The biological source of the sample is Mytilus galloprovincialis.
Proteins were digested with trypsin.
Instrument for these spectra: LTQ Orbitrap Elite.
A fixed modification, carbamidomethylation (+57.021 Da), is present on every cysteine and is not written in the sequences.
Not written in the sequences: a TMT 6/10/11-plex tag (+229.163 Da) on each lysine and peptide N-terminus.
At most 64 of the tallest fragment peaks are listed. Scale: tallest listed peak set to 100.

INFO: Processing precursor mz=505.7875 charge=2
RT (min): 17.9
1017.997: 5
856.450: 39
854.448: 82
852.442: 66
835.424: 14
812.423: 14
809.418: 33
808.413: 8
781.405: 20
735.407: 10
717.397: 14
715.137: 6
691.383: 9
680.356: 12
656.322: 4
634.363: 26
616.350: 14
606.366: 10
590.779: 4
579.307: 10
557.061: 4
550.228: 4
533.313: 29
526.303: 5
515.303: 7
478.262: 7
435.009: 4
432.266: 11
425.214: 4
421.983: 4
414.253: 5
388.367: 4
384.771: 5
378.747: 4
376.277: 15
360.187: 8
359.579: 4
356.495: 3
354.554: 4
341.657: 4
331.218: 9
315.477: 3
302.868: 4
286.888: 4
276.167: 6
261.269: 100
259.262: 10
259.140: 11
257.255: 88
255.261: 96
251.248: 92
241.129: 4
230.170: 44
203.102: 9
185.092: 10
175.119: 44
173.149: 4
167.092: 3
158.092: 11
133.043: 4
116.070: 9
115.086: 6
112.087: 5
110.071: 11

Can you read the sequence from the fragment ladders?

Precursor record: m/z 505.7875 | charge 2+ | neutral mass 1009.560 Da.

y ions read from the C-terminal end; the starting point is water plus a proton (19.018):
y1 175.119: +156.101 = R
y2 276.167: +101.048 = T
y4 478.262: +202.095 = a gap that could be A + M, or T + T
y5 579.307: +101.045 = T
y6 680.356: +101.049 = T
Remaining mass between the last y ion and MH+: 330.21 = T with the terminal +229.16

The b ions, taken from the N-terminus, build up from a proton (1.007):
b1 331.218: +330.211 = T with the terminal +229.16
b2 432.266: +101.048 = T
b3 533.313: +101.047 = T
b4 634.363: +101.050 = T
b5 735.407: +101.044 = T
Interval from the last b ion to the full peptide (MH+ less H2O): 257.15 = a gap that could be R + T

So the match is TTTTTTR, and its mass works out to 1009.561 Da.

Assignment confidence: 99%
Annotated peaks:
230.170,intact tag
175.119,y1
533.313,b3
634.363,b4
717.397,b5-H2O
616.350,b4-H2O
680.356,y6
158.092,y1-NH3
259.140,y2-NH3
432.266,b2
606.366,a4
735.407,b5
579.307,y5
331.218,b1
360.187,y3-NH3
515.303,b3-H2O
478.262,y4
276.167,y2
414.253,b2-H2O
112.087,Imm-R-NH3